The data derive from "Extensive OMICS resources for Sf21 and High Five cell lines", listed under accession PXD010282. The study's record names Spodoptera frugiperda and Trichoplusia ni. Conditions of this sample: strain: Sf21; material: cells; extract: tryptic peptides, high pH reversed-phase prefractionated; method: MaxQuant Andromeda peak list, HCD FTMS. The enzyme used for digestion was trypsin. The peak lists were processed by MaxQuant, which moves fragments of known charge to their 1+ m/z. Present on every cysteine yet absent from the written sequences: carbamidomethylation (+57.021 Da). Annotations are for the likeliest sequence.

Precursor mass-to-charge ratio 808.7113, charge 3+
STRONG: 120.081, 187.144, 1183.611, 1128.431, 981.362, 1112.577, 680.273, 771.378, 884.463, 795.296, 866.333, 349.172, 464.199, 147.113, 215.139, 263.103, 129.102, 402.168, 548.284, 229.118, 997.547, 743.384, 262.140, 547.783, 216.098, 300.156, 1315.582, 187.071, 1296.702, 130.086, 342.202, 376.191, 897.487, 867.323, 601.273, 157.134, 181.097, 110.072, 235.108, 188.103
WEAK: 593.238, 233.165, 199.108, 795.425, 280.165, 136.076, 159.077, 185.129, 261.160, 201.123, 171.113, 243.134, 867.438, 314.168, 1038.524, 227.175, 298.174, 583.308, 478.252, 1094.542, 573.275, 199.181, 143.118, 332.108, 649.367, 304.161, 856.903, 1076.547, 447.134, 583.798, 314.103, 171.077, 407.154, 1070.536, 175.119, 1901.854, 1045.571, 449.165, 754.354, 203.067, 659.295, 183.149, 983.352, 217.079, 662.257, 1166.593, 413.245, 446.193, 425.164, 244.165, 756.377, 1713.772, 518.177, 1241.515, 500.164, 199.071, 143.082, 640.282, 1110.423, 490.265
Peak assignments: y1 +K (147.11), y2 +D (262.14), y3 +S (349.17), y4 +D (464.20), y5 +E (593.24), y6 +S (680.27), y7 +D (795.30), y8 +A (866.33), y9 +D (981.36), y10 +F (1128.43), y11 +L (1241.52), b2 +NT (216.10), b5 +TFH (601.27), b7 +GI (771.38), b8 +L (884.46), b9 +L (997.55), b10 +D (1112.58), b11 +A (1183.61), b12 +L (1296.70), y1-H2O (129.10), y1-NH3 (130.09), y4-H2O (446.19), y6-H2O (662.26), y10-H2O (1110.42), b2-NH3 (199.07), b6-H2O (640.28), b7-NH3 (754.35), b8-NH3 (867.44), b10-H2O(2+) (547.78), b11-NH3 (1166.59), b11-H2O(2+) (583.31), b11-NH3(2+) (583.80), a2 (188.10), a5 (573.28), a7 (743.38), GI-CO internal (143.12), AL-CO internal (157.13), DA-CO internal (159.08), GI internal (171.11), AL internal (185.13), DA internal (187.07), IL-CO internal (199.18), LD-CO internal (201.12), DS internal (203.07), IL internal (227.18), LD internal (229.12), LF-CO internal (233.17), FD-CO internal (235.11), LF internal (261.16), FD internal (263.10), LDA internal (300.16), DSE internal (332.11), LLD internal (342.20), DSED internal (447.13), FDAD internal (449.17), imm. H (110.07), imm. F (120.08), b10-H2O(2+)+i (548.28)
Best hit: NTTFHGILLDALFDADSEDSDK
Probability correct: 0.99
Lower-ranked matches: -
Modified residues: none
Monoisotopic mass: 2423.1129 Da
Precursor mass error: -0.3 ppm
Cleavages seen: 17 of 21
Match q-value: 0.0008
Measured neutral mass: 2423.112 Da